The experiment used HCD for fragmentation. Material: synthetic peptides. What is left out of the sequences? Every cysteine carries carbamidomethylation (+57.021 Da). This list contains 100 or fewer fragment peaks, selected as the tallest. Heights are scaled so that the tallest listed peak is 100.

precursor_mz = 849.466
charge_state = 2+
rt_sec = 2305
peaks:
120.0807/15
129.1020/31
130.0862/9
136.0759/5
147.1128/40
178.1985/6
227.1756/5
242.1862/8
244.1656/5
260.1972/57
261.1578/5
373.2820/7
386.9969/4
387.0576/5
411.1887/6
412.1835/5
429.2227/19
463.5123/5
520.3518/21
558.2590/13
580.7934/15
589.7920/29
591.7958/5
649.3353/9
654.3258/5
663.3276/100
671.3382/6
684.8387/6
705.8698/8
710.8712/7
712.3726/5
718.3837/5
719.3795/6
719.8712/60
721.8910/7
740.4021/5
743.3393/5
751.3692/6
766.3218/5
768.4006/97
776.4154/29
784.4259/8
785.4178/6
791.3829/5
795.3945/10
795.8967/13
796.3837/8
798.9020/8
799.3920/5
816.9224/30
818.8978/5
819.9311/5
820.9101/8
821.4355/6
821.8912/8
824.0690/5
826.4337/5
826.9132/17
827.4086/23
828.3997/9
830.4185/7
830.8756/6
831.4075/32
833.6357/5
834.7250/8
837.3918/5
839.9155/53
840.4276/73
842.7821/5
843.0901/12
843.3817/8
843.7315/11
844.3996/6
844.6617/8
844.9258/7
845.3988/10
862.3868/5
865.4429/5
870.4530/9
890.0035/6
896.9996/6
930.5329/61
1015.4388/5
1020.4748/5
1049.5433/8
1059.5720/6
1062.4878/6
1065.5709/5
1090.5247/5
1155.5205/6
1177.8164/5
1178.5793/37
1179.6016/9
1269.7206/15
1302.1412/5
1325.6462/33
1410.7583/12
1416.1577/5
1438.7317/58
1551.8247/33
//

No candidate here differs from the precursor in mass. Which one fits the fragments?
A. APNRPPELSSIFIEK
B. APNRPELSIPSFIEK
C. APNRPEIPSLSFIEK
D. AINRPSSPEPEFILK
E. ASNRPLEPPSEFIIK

E fits best.

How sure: firm
Fragment matches: y1 at 147.1128; y2 at 260.1972; y3 at 373.2820; y4 at 520.3518; y8 at 930.5329; y9 at 1059.5720; y11 at 1269.7206; b4 at 429.2227; b7 at 768.4006; b8 at 865.4429; b10 at 1049.5433; b11 at 1178.5793; b11 2+ at 589.7920; b12 at 1325.6462; b12 2+ at 663.3276; b13 at 1438.7317; b13 2+ at 719.8712; b14 at 1551.8247; b14 2+ at 776.4154; y1-H2O at 129.1020; y1-NH3 at 130.0862; y2-H2O at 242.1862; b7-NH3 at 751.3692; b11-H2O 2+ at 580.7934; b12-H2O 2+ at 654.3258; b13-H2O 2+ at 710.8712; a7 at 740.4021; int II at 227.1756; int FI at 261.1578; int EPPS at 411.1887; int PPSEF at 558.2590; int PPSEFI at 671.3382; immonium F at 120.0807